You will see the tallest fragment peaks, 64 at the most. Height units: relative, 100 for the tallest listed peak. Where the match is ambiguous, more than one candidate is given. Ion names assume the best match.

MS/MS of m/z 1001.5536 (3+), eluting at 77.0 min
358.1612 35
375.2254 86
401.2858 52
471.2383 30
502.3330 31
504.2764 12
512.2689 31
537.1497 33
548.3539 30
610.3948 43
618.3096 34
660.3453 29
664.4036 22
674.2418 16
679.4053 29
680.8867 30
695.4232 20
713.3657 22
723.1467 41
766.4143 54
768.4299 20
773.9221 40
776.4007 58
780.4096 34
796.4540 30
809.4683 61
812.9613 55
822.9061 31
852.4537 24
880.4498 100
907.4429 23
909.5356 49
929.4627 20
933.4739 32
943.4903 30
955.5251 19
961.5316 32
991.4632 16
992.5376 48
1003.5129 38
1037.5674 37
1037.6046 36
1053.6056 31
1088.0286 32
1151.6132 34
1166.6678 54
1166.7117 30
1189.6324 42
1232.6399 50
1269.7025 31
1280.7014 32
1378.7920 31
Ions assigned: 401.2858 -> y3, 548.3539 -> y4, 610.3948 -> b6, 680.8867 -> y11-H2O²⁺, 695.4232 -> y5, 796.4540 -> b8, 809.4683 -> y6, 812.9613 -> y13²⁺, 909.5356 -> b9, 1037.5674 -> y8, 1053.6056 -> b11, 1166.6678 -> b12, 1378.7920 -> y11
Leading candidate: LVGQVLGEIGSLPDVFVELEVNFFLLR
Probability: 0.90
Molecular formula: C142H224N32O39
Precursor mass error: -4.6 ppm
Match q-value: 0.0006

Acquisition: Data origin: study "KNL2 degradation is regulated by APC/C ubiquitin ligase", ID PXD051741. Sample organism: Arabidopsis thaliana. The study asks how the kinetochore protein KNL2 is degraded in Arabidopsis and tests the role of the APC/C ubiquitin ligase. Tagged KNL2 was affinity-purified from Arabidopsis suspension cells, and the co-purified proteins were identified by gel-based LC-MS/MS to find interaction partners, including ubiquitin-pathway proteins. Conditions of this sample: extract: IgG bead affinity purification, in-gel tryptic digest. The digesting enzyme was trypsin. For these measurements the instrument was maXis.